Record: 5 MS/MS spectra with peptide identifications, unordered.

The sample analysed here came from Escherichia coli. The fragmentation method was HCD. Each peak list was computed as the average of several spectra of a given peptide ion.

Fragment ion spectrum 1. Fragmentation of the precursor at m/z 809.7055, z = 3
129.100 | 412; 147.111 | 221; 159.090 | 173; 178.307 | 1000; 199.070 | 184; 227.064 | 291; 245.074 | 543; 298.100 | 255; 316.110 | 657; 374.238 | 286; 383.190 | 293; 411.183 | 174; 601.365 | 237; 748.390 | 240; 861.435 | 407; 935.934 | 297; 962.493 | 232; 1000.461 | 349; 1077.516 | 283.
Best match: EDALEFSEKDWDDVM(ox)NLNIK
Match confidence: 0.90
Peak assignments:
129.100 | 412 (y1-H2O); 147.111 | 221 (y1); 159.090 | 173 (W immonium); 178.307 | 1000 (unassigned); 199.070 | 184 (unassigned); 227.064 | 291 (b2-H2O); 245.074 | 543 (b2); 298.100 | 255 (b3-H2O); 316.110 | 657 (b3); 374.238 | 286 (y3); 383.190 | 293 (unassigned); 411.183 | 174 (b4-H2O); 601.365 | 237 (y5); 748.390 | 240 (y6); 861.435 | 407 (unassigned); 935.934 | 297 (unassigned); 962.493 | 232 (y8); 1000.461 | 349 (unassigned); 1077.516 | 283 (y9).

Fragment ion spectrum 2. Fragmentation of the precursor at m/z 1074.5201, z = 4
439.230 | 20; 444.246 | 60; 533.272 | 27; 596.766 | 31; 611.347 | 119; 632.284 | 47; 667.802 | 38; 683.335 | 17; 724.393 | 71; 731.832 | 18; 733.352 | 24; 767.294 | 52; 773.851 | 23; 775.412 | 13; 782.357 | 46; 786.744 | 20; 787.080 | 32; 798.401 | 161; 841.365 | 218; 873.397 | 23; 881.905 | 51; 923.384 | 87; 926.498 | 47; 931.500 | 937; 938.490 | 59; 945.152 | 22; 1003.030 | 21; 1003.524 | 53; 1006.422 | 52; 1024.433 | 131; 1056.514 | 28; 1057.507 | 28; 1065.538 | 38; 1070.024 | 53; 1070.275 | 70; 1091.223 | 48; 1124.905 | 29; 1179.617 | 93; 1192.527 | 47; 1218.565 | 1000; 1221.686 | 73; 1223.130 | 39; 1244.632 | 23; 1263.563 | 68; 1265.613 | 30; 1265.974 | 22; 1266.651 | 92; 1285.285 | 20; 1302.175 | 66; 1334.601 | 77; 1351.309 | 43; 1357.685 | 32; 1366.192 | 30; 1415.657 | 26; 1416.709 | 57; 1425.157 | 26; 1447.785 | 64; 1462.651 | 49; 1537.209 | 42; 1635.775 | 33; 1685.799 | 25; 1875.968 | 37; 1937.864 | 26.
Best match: DNEAAHEGVTPAAAQTQ(deam)ASSPEQKPETTPEPVVKPAADAEPK
Match confidence: 0.90
Next best: DNEAAHEGVTPAAAQ(deam)TQASSPEQKPETTPEPVVKPAADAEPK (confidence 0.05)
Peak assignments for the first candidate:
439.230 | 20 (int(PAAAQ)); 444.246 | 60 (y4); 533.272 | 27 (unassigned); 596.766 | 31 (b12++); 611.347 | 119 (y12++); 632.284 | 47 (b13++); 667.802 | 38 (b14++); 683.335 | 17 (y7-H2O); 724.393 | 71 (y14++); 731.832 | 18 (b15++); 733.352 | 24 (unassigned); 767.294 | 52 (b7); 773.851 | 23 (b16-NH3++); 775.412 | 13 (unassigned); 782.357 | 46 (b16++); 786.744 | 20 (y22+++); 787.080 | 32 (y22+++ iso1); 798.401 | 161 (y8); 841.365 | 218 (unassigned); 873.397 | 23 (b18-H2O++); 881.905 | 51 (unassigned); 923.384 | 87 (b9); 926.498 | 47 (y9); 931.500 | 937 (unassigned); 938.490 | 59 (y18++); 945.152 | 22 (y27+++); 1003.030 | 21 (unassigned); 1003.524 | 53 (unassigned); 1006.422 | 52 (b10-H2O); 1024.433 | 131 (b10); 1056.514 | 28 (unassigned); 1057.507 | 28 (unassigned); 1065.538 | 38 (unassigned); 1070.024 | 53 (prec-H2O++++); 1070.275 | 70 (prec-NH3++++); 1091.223 | 48 (y32+++); 1124.905 | 29 (y33+++); 1179.617 | 93 (y22++); 1192.527 | 47 (b12); 1218.565 | 1000 (unassigned); 1221.686 | 73 (y12); 1223.130 | 39 (y23++); 1244.632 | 23 (unassigned); 1263.563 | 68 (b13); 1265.613 | 30 (unassigned); 1265.974 | 22 (unassigned); 1266.651 | 92 (y24++); 1285.285 | 20 (unassigned); 1302.175 | 66 (y25++); 1334.601 | 77 (b14); 1351.309 | 43 (b40+++); 1357.685 | 32 (y26-H2O++); 1366.192 | 30 (unassigned); 1415.657 | 26 (b28-H2O++); 1416.709 | 57 (unassigned); 1425.157 | 26 (unassigned); 1447.785 | 64 (y14); 1462.651 | 49 (b15); 1537.209 | 42 (unassigned); 1635.775 | 33 (b32++); 1685.799 | 25 (unassigned); 1875.968 | 37 (y18); 1937.864 | 26 (b20).

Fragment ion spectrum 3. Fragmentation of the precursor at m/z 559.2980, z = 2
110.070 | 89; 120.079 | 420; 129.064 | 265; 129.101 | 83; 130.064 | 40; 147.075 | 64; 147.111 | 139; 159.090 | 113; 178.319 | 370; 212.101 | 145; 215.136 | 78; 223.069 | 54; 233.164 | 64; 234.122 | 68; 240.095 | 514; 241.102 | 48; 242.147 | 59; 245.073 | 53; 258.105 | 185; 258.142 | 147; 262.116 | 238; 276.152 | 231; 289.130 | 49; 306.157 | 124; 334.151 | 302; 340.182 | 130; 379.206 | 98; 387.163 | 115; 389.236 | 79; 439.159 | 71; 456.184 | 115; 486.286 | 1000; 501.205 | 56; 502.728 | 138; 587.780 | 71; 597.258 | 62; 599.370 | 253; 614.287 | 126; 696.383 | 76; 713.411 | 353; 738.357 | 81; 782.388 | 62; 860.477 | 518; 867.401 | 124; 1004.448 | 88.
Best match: EQFNLPIEK
Match confidence: 0.99
Peak assignments:
110.070 | 89 (unassigned); 120.079 | 420 (F immonium); 129.064 | 265 (unassigned); 129.101 | 83 (y1-H2O); 130.064 | 40 (unassigned); 147.075 | 64 (unassigned); 147.111 | 139 (y1); 159.090 | 113 (unassigned); 178.319 | 370 (unassigned); 212.101 | 145 (unassigned); 215.136 | 78 (unassigned); 223.069 | 54 (unassigned); 233.164 | 64 (unassigned); 234.122 | 68 (int(FN-CO)); 240.095 | 514 (b2-H2O); 241.102 | 48 (b2-H2O iso1); 242.147 | 59 (unassigned); 245.073 | 53 (unassigned); 258.105 | 185 (b2); 258.142 | 147 (y2-H2O); 262.116 | 238 (int(FN)); 276.152 | 231 (y2); 289.130 | 49 (unassigned); 306.157 | 124 (unassigned); 334.151 | 302 (unassigned); 340.182 | 130 (int(PIE)); 379.206 | 98 (unassigned); 387.163 | 115 (b3-H2O); 389.236 | 79 (y3); 439.159 | 71 (unassigned); 456.184 | 115 (unassigned); 486.286 | 1000 (y4); 501.205 | 56 (b4-H2O); 502.728 | 138 (unassigned); 587.780 | 71 (unassigned); 597.258 | 62 (unassigned); 599.370 | 253 (y5); 614.287 | 126 (b5-H2O); 696.383 | 76 (y6-NH3); 713.411 | 353 (y6); 738.357 | 81 (unassigned); 782.388 | 62 (unassigned); 860.477 | 518 (y7); 867.401 | 124 (unassigned); 1004.448 | 88 (unassigned).

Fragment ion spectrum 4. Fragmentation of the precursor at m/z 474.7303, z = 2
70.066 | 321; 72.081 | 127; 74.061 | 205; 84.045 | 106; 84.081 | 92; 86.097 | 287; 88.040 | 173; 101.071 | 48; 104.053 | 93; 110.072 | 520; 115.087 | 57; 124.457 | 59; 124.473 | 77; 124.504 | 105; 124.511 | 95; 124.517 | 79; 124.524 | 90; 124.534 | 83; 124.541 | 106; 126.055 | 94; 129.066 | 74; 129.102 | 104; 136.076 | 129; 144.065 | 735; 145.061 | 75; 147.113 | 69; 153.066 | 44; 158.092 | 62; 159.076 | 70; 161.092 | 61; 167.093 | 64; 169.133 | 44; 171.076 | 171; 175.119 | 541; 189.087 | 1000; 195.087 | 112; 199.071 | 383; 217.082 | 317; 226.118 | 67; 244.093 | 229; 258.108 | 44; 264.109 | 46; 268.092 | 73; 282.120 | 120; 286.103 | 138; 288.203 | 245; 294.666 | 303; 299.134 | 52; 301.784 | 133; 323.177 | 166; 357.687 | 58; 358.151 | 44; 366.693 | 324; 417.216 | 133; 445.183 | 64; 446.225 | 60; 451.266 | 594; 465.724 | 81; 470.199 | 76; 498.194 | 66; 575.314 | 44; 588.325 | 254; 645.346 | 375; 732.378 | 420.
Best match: DTSGHYLR
Match confidence: 0.99
Peak assignments:
70.066 | 321 (unassigned); 72.081 | 127 (unassigned); 74.061 | 205 (T immonium); 84.045 | 106 (unassigned); 84.081 | 92 (unassigned); 86.097 | 287 (L/I immonium); 88.040 | 173 (a1); 101.071 | 48 (unassigned); 104.053 | 93 (unassigned); 110.072 | 520 (H immonium); 115.087 | 57 (unassigned); 124.457 | 59 (unassigned); 124.473 | 77 (unassigned); 124.504 | 105 (unassigned); 124.511 | 95 (unassigned); 124.517 | 79 (unassigned); 124.524 | 90 (unassigned); 124.534 | 83 (unassigned); 124.541 | 106 (unassigned); 126.055 | 94 (unassigned); 129.066 | 74 (unassigned); 129.102 | 104 (unassigned); 136.076 | 129 (Y immonium); 144.065 | 735 (unassigned); 145.061 | 75 (int(SG)); 147.113 | 69 (unassigned); 153.066 | 44 (unassigned); 158.092 | 62 (y1-NH3); 159.076 | 70 (unassigned); 161.092 | 61 (unassigned); 167.093 | 64 (int(GH-CO)); 169.133 | 44 (unassigned); 171.076 | 171 (unassigned); 175.119 | 541 (y1); 189.087 | 1000 (a2); 195.087 | 112 (int(GH)); 199.071 | 383 (b2-H2O); 217.082 | 317 (b2); 226.118 | 67 (unassigned); 244.093 | 229 (unassigned); 258.108 | 44 (unassigned); 264.109 | 46 (int(SGH-H2O)); 268.092 | 73 (unassigned); 282.120 | 120 (int(SGH)); 286.103 | 138 (b3-H2O); 288.203 | 245 (y2); 294.666 | 303 (y4++); 299.134 | 52 (unassigned); 301.784 | 133 (unassigned); 323.177 | 166 (y5++); 357.687 | 58 (y6-H2O++); 358.151 | 44 (int(GHY)); 366.693 | 324 (y6++); 417.216 | 133 (y7++); 445.183 | 64 (int(SGHY)); 446.225 | 60 (unassigned); 451.266 | 594 (y3); 465.724 | 81 (prec-H2O++); 470.199 | 76 (a5); 498.194 | 66 (b5); 575.314 | 44 (unassigned); 588.325 | 254 (y4); 645.346 | 375 (y5); 732.378 | 420 (y6).

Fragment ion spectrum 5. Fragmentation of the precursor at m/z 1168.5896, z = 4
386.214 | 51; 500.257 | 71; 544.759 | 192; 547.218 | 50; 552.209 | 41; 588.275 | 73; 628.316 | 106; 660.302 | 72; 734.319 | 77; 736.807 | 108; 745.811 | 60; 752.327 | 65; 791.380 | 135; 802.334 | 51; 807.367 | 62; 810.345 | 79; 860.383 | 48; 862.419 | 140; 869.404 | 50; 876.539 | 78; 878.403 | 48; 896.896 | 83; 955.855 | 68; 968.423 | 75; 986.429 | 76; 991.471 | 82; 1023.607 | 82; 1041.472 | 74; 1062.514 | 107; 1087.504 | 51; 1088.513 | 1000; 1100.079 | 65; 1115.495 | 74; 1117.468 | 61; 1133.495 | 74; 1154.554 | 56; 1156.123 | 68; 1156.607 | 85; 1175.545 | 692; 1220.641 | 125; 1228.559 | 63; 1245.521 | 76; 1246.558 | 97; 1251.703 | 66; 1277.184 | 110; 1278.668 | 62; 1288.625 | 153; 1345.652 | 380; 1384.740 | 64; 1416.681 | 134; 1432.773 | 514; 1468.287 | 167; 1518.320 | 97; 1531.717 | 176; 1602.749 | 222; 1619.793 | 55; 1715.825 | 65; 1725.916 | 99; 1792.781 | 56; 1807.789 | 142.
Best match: ENSEDAREWQSGTFVAPTLIELDDFAELQKEVFGPVLHVVR
Match confidence: 0.90
Peak assignments:
386.214 | 51 (unassigned); 500.257 | 71 (unassigned); 544.759 | 192 (unassigned); 547.218 | 50 (unassigned); 552.209 | 41 (unassigned); 588.275 | 73 (unassigned); 628.316 | 106 (unassigned); 660.302 | 72 (unassigned); 734.319 | 77 (unassigned); 736.807 | 108 (b13-H2O++); 745.811 | 60 (b13++); 752.327 | 65 (unassigned); 791.380 | 135 (unassigned); 802.334 | 51 (b7); 807.367 | 62 (unassigned); 810.345 | 79 (b14-H2O++); 860.383 | 48 (unassigned); 862.419 | 140 (unassigned); 869.404 | 50 (unassigned); 876.539 | 78 (y8); 878.403 | 48 (unassigned); 896.896 | 83 (unassigned); 955.855 | 68 (unassigned); 968.423 | 75 (unassigned); 986.429 | 76 (unassigned); 991.471 | 82 (unassigned); 1023.607 | 82 (y9); 1041.472 | 74 (unassigned); 1062.514 | 107 (unassigned); 1087.504 | 51 (unassigned); 1088.513 | 1000 (unassigned); 1100.079 | 65 (unassigned); 1115.495 | 74 (unassigned); 1117.468 | 61 (b9); 1133.495 | 74 (unassigned); 1154.554 | 56 (unassigned); 1156.123 | 68 (y20++); 1156.607 | 85 (y20++ iso1); 1175.545 | 692 (unassigned); 1220.641 | 125 (y21++); 1228.559 | 63 (unassigned); 1245.521 | 76 (b10); 1246.558 | 97 (unassigned); 1251.703 | 66 (y11); 1277.184 | 110 (y22++); 1278.668 | 62 (unassigned); 1288.625 | 153 (unassigned); 1345.652 | 380 (unassigned); 1384.740 | 64 (unassigned); 1416.681 | 134 (unassigned); 1432.773 | 514 (y25++); 1468.287 | 167 (y26++); 1518.320 | 97 (unassigned); 1531.717 | 176 (unassigned); 1602.749 | 222 (unassigned); 1619.793 | 55 (unassigned); 1715.825 | 65 (unassigned); 1725.916 | 99 (unassigned); 1792.781 | 56 (unassigned); 1807.789 | 142 (b16).